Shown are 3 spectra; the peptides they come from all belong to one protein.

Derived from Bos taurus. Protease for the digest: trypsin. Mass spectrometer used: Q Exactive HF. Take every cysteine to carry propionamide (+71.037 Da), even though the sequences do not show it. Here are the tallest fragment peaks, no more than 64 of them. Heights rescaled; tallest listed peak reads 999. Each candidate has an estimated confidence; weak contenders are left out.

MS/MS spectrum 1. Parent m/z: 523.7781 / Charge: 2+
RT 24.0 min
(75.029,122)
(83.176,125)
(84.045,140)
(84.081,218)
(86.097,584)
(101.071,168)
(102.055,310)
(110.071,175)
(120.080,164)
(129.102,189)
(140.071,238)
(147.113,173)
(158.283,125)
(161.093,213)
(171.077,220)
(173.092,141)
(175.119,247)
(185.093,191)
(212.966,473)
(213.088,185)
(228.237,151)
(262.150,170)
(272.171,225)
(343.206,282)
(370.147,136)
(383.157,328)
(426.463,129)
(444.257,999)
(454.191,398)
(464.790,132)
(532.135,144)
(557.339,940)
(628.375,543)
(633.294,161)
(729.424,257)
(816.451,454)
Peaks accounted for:
175.119 y_1
272.171 y_2
343.206 y_3
444.257 y_4
557.339 y_5
628.375 y_6
729.424 y_7
816.451 y_8
213.088 b_2-H2O
102.055 a_1
173.092 int. TA
84.045 immonium E-H2O
86.097 immonium L/I
Best candidate: ETSTALTAPR
Reliability: almost certain, 99%

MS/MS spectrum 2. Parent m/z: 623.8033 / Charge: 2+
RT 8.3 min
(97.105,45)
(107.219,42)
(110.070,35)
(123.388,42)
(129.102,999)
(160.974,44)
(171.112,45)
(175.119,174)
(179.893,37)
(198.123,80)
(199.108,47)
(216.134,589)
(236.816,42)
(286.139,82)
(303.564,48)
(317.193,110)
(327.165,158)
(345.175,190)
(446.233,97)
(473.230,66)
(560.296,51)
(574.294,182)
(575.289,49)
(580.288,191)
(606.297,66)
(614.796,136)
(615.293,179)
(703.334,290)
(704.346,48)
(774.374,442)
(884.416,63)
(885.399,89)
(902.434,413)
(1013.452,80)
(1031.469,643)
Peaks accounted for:
175.119 y_1
317.193 y_3
446.233 y_4
574.294 y_5
703.334 y_6
774.374 y_7
902.434 y_8
1031.469 y_9
580.288 y_10(2+)
216.134 b_2
345.175 b_3
473.230 b_4
884.416 y_8-H2O
885.399 y_8-NH3
1013.452 y_9-H2O
198.123 b_2-H2O
199.108 b_2-NH3
327.165 b_3-H2O
614.796 p-H2O(2+)
615.293 p-NH3(2+)
Best candidate: SKEQAEQEAAR
Reliability: almost certain, 99%

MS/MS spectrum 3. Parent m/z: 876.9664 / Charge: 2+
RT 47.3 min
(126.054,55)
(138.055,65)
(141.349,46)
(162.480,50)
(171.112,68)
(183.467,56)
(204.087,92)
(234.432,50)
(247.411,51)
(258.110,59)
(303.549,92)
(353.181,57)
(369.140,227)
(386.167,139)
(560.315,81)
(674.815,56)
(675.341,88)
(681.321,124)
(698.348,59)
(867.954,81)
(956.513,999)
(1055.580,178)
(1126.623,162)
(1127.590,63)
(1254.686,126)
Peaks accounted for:
560.315 y_5
675.341 y_6
956.513 y_9
1055.580 y_10
1126.623 y_11
1254.686 y_12
258.110 b_2
386.167 b_3
698.348 b_6
369.140 b_3-NH3
681.321 b_6-NH3
867.954 p-H2O(2+)
171.112 int. AV
Best candidate: QEQIQAVPLADSQAVR
Reliability: almost certain, 99%

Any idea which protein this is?
Plectin (PLEC, A0A3Q1MRS3).